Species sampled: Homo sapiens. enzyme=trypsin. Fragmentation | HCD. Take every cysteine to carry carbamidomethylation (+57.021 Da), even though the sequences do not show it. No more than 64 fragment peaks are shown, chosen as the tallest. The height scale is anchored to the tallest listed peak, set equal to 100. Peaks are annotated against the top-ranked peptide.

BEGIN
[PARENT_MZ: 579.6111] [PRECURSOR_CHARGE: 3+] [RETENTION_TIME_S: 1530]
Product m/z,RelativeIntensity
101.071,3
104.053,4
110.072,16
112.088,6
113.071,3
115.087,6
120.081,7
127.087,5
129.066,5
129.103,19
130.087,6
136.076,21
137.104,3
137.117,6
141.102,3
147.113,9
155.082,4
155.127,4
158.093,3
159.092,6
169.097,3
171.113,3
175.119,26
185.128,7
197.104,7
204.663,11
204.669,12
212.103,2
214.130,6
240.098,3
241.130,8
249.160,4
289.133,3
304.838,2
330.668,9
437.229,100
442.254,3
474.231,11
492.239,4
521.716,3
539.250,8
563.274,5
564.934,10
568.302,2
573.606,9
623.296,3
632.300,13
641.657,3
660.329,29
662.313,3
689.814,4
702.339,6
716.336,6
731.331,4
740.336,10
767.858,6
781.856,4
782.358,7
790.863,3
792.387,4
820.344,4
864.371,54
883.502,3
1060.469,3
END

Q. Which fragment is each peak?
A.
104.053  imm(M)
112.088  imm(R-NH3)
141.102  int(PA-CO)
158.093  y1-NH3
159.092  imm(W)
169.097  int(PA)
175.119  y1
214.130  int(GR)
241.130  b2-NH3
289.133  y2-NH3
330.668  y5^2
437.229  y7^2
474.231  b4
492.239  y3
539.250  b10^2
563.274  y4
573.606  precursor-H2O^3
623.296  b12^2
632.300  y11^2
660.329  y5
662.313  b6
689.814  y12^2
716.336  b13^2
731.331  b7-H2O
740.336  y13^2
781.856  b14^2
782.358  b14^2 iso1
864.371  b8
1060.469  b10-NH3

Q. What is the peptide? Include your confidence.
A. TRTDSTSDGRPAWMR
Est. probability: 99%

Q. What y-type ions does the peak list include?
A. y1, y3, y4, y5, y7, y11, y12 and y13.